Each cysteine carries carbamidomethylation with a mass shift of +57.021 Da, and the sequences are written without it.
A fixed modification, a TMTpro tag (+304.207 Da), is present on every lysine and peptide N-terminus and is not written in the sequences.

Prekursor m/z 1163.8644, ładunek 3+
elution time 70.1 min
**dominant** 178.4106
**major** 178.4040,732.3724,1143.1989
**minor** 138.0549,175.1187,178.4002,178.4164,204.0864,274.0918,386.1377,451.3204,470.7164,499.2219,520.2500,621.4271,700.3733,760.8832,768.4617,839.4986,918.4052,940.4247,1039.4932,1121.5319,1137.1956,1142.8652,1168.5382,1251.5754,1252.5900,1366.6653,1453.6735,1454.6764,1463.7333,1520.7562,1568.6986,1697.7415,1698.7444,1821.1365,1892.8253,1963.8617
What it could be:
1. M(+15.99)TEEEVEM(+15.99)LVAGHEDSNGCINYEELVR, 90%
Modifications: oxidation on M1 and oxidation on M8; Elemental formula: C138[13C]7H230N36[15N]2O55S3; Theoretical neutral mass: 3488.5706 Da; Explained intensity: 19%; Backbone bonds with an ion: 8 of 26; Measured neutral mass: 3488.571 Da; Order not shown by the fragments: M1-E5, M8-H13, S16-N17, G18-V26
Peaks accounted for: 175.12 = y1, 940.42 = b5, 1039.49 = b6, 1168.54 = b7, 1251.58 = b8-CH4SO, 1252.59 = y10, 1453.67 = y12, 1454.68 = y12 isotope, 1463.73 = b10-CH4SO, 1568.70 = y13, 1697.74 = y14, 1698.74 = y14 isotope

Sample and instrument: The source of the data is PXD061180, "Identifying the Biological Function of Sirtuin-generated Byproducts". Source species: Homo sapiens. The sample: strain: HCT116; material: cell lysate; extract: soluble fraction after 48-58 °C heat gradient; multiplexed treatments: water control, O-acetyl-ADP-ribose, ADP-ribose, nicotinamide, NAD, AMP (1 mM each). Digestion was done with trypsin. Mass spectrometer Orbitrap Fusion Lumos, fragmentation HCD.